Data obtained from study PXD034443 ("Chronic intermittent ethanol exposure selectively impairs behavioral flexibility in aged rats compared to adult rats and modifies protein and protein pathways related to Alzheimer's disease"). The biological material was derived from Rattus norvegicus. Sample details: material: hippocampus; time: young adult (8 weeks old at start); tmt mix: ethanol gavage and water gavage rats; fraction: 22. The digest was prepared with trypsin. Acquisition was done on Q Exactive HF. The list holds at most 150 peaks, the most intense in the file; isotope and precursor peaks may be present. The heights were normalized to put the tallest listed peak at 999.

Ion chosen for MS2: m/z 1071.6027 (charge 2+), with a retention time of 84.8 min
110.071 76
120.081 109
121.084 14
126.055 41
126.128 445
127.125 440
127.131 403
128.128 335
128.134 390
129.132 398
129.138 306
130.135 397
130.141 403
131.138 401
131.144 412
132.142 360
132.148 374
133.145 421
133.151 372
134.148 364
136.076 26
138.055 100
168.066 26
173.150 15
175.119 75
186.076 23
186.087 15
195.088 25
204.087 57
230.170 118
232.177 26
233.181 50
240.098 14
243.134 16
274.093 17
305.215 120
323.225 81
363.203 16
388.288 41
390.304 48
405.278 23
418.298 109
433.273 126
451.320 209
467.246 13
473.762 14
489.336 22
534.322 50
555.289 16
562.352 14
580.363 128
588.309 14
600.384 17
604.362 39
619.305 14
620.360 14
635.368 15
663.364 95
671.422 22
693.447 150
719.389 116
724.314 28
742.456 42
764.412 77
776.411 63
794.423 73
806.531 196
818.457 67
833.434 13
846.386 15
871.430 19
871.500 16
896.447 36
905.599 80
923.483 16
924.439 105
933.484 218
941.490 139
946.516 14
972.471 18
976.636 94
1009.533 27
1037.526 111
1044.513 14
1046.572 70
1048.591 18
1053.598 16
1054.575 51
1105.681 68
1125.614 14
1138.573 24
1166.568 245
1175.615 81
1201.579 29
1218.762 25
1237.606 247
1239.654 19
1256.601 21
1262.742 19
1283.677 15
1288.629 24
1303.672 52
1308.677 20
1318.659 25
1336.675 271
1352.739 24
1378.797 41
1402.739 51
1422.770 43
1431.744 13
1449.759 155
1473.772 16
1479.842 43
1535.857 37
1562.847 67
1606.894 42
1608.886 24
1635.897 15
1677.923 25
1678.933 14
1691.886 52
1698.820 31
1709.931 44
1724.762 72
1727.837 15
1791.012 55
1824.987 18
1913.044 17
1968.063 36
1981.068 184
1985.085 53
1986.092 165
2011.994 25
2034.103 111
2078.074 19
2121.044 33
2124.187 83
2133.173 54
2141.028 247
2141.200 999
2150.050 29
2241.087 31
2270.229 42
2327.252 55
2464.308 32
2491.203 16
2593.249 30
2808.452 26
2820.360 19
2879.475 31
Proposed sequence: [TMTpro]-QTETC[Carbamidomethyl]LEAVLLEK[TMTpro], 99%
Precursor mass error: +0.4 ppm
Explained intensity: 63%
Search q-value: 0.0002
Protein: Proteasome assembly chaperone 1 (Psmg1, A0A8I6A4K6)
Position in protein: 71-83
Organism: Rattus norvegicus
Order not fixed by the main ion series: none
Interpreted peaks: 451.320 y1 | 580.363 y2 | 693.447 y3 | 806.531 y4 | 905.599 y5 | 976.636 y6 | 1105.681 y7 | 1218.762 y8 | 1378.797 y9 | 1479.842 y10 | 1608.886 y11 | 1709.931 y12 | 433.273 b1 | 534.322 b2 | 663.364 b3 | 764.412 b4 | 924.439 b5 | 1037.526 b6 | 1166.568 b7 | 1237.606 b8 | 1336.675 b9 | 1449.759 b10 | 1562.847 b11 | 1691.886 b12 | 562.352 y2-H2O | 1318.659 b9-H2O | 1431.744 b10-H2O | 405.278 a1 | 635.368 a3 | 896.447 a5 | 1009.533 a6 | 1138.573 a7 | 1308.677 a9 | 305.215 tag ion | 126.128 reporter | 127.125 reporter | 127.131 reporter | 128.128 reporter | 128.134 reporter | 129.132 reporter | 129.138 reporter | 130.135 reporter | 130.141 reporter | 131.138 reporter | 131.144 reporter | 132.142 reporter | 132.148 reporter | 133.145 reporter | 133.151 reporter | 134.148 reporter